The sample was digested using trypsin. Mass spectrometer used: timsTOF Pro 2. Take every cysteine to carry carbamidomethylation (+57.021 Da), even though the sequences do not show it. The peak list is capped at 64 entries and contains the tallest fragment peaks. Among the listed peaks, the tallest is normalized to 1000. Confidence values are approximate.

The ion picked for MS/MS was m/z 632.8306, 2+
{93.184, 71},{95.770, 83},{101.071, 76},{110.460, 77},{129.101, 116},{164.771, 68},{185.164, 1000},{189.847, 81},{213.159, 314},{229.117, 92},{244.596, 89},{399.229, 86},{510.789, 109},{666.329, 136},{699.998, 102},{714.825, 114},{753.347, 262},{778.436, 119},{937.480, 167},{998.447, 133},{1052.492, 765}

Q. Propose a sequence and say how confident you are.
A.
- VIDALSNQYNK (99%)

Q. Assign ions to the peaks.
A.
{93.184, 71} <?>,{95.770, 83} <?>,{101.071, 76} <immonium Q>,{110.460, 77} <?>,{129.101, 116} <y1-H2O>,{164.771, 68} <?>,{185.164, 1000} <a2>,{189.847, 81} <?>,{213.159, 314} <b2>,{229.117, 92} <int(ID)>,{244.596, 89} <?>,{399.229, 86} <b4>,{510.789, 109} <?>,{666.329, 136} <y5>,{699.998, 102} <?>,{714.825, 114} <?>,{753.347, 262} <y6>,{778.436, 119} <?>,{937.480, 167} <y8>,{998.447, 133} <?>,{1052.492, 765} <y9>